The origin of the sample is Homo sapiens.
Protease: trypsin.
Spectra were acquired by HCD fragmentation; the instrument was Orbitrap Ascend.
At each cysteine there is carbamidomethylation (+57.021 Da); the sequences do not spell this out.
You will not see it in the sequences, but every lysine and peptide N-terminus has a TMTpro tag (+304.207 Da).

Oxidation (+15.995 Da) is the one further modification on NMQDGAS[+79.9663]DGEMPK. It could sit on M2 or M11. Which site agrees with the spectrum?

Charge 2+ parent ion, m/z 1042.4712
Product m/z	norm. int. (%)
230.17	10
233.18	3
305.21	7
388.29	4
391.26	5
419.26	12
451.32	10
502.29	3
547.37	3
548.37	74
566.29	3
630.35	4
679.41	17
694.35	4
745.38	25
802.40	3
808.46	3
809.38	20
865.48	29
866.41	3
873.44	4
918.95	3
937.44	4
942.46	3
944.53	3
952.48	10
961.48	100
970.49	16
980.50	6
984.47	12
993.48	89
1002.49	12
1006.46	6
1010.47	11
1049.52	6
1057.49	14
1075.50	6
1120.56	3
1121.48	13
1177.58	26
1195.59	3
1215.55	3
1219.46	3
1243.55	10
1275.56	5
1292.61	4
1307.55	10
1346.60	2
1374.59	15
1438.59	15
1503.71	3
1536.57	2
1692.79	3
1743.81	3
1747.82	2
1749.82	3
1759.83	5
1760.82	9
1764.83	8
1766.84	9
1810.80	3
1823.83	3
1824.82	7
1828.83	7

The evidence from y3+ at 679.41, b4+ at 809.38 and y5+ at 865.48 fits M2 and not M11. site: M2 | peptide: NM[+15.9949]QDGAS[+79.9663]DGEMPK.

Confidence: 0.99
Annotated peaks: 305.21 (whole tag), 391.26 (a1+), 419.26 (b1+), 451.32 (y1+), 502.29 (b2-CH4SO+), 548.37 (y2+), 566.29 (b2+), 630.35 (b3-CH4SO+), 679.41 (y3+), 694.35 (b3+), 745.38 (b4-CH4SO+), 802.40 (b5-CH4SO+), 808.46 (y4+), 809.38 (b4+), 865.48 (y5+), 873.44 (b6-CH4SO+), 937.44 (b6+), 980.50 (y6+), 993.48 (p-H3PO4++), 1006.46 (b7-H3PO4+), 1010.47 (p-CH4SO++), 1049.52 (y7-H3PO4+), 1120.56 (y8-H3PO4+), 1121.48 (b8-H3PO4+), 1177.58 (y9-H3PO4+), 1219.46 (b8+), 1275.56 (y9+), 1292.61 (y10-H3PO4+), 1307.55 (b10-H3PO4+), 1438.59 (b11-H3PO4+), 1536.57 (b11+)